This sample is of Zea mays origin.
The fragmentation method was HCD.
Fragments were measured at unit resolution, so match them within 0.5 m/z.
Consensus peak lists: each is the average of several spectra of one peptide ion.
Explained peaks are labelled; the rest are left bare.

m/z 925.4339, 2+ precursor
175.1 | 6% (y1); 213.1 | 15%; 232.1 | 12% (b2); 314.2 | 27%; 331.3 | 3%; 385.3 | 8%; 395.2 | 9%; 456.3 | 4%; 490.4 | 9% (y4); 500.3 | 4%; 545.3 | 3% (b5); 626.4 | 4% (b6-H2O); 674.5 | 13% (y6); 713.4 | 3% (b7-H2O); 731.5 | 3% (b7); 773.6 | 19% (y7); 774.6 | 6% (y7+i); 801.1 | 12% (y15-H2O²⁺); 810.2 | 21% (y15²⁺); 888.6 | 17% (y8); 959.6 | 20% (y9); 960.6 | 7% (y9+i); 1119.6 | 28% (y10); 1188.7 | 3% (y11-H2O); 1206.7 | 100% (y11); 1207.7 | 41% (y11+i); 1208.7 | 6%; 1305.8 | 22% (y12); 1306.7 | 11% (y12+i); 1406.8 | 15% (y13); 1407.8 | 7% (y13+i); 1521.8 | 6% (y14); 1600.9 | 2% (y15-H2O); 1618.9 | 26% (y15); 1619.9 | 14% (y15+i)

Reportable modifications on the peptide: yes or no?
Yes, this peptide has carbamidomethylation on C2 and carbamidomethylation on C8.

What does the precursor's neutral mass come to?
1848.853 Da, from (m/z − 1.00728) × 2.

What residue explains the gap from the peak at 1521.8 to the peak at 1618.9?
The match is proline (P): gap 97.1, residue mass 97.1.

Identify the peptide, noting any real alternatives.
  AC[+57.0215]PDTVSC[+57.0215]ADVLALMAR (confidence 99%)